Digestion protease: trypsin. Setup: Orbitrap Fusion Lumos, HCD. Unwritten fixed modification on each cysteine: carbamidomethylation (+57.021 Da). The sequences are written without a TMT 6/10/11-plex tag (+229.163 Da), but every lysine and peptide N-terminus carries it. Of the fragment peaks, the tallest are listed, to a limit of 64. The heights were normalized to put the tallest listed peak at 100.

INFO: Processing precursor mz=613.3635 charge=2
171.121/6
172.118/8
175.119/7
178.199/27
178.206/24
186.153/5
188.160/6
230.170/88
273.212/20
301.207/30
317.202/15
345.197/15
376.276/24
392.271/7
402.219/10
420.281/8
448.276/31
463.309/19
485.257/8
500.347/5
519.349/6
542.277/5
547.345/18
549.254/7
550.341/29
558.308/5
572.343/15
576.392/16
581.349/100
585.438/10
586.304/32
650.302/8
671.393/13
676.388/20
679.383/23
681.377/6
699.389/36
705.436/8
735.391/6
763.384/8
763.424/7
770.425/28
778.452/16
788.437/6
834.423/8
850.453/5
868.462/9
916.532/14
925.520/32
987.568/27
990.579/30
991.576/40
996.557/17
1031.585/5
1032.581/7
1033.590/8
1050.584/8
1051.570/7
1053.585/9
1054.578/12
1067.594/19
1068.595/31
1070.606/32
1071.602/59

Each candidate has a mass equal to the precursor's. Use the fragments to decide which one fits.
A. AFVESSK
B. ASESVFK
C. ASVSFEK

The answer is A. Totals of matched b and y ions: 12 for A, 4 for B and 4 for C.

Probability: 99%
Matched peaks: 376.276 [y1] | 463.309 [y2] | 550.341 [y3] | 679.383 [y4] | 778.452 [y5] | 925.520 [y6] | 301.207 [b1] | 448.276 [b2] | 547.345 [b3] | 676.388 [b4] | 763.424 [b5] | 850.453 [b6] | 273.212 [a1] | 420.281 [a2] | 519.349 [a3] | 230.170 [whole tag]